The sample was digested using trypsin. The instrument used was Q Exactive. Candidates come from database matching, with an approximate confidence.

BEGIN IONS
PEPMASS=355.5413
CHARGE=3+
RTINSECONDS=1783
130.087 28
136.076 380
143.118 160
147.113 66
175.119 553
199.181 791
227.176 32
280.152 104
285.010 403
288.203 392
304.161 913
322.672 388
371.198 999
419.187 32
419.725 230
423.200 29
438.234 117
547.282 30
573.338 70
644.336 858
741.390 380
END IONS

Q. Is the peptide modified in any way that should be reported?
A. Yes, modified as follows: deamidation on N7.

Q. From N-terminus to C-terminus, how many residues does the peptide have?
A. A total of 9 residues.

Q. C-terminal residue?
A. Residue: arginine (R).

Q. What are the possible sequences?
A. LLPPPKN(deam)ER
Confidence: 0.99
Other candidates: none

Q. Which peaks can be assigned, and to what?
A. 175.12 = y1, 304.16 = y2, 419.19 = y3, 547.28 = y4, 644.34 = y5, 322.67 = y5++, 741.39 = y6, 371.20 = y6++, 419.73 = y7++, 280.15 = y7+++, 227.18 = b2, 199.18 = a2, 438.23 = internal-PPKN(deam)